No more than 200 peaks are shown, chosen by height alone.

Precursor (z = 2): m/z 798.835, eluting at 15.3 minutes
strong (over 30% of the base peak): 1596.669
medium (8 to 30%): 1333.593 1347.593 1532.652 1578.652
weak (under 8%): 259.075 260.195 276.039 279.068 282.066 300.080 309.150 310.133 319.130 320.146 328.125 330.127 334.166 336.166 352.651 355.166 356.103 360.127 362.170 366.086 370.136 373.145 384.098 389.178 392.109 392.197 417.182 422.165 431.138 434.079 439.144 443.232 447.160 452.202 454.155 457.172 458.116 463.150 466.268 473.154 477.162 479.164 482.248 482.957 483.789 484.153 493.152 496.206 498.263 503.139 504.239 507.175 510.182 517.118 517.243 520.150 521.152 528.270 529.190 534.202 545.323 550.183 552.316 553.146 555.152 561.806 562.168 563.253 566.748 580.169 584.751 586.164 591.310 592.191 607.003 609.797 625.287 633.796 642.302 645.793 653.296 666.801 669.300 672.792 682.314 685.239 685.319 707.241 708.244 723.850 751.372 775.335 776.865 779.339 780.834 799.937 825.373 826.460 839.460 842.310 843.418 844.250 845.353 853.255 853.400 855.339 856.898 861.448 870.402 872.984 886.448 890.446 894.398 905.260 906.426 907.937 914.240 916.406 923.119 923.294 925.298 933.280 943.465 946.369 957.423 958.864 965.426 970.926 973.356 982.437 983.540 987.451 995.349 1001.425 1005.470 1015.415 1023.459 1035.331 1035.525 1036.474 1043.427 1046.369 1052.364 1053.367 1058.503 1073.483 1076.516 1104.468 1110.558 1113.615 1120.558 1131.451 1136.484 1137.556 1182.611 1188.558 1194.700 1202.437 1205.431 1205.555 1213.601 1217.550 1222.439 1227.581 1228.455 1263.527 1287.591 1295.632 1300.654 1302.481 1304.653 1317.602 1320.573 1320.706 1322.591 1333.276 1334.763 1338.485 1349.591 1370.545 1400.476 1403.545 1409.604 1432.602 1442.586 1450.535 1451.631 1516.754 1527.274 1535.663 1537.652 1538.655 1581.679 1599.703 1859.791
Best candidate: M[Oxidation]EDEADSEEGLDLK [0.90]
Modifications: oxidation on M1; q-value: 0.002; Order not fixed by the main ion series: M1-E2, S7-E8, G10-L11
Peak labels: 259.075 (b2-H2O), 260.195 (y2), 392.109 (b3), 503.139 (b4-H2O), 521.152 (b4), 545.323 (y5), 592.191 (b5), 890.446 (y8), 923.294 (b8), 987.451 (y9-H2O), 1005.470 (y9), 1058.503 (y10-H2O), 1076.516 (y10), 1205.555 (y11), 1222.439 (b11), 1320.573 (y12), 1432.602 (y13-NH3), 1450.535 (b13)

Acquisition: The sample derives from Sus scrofa domesticus. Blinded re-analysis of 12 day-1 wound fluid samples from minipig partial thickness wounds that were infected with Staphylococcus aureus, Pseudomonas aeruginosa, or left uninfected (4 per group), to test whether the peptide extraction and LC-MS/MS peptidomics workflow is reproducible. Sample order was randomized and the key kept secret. The digesting enzyme was trypsin. Acquisition was done on timsTOF HT.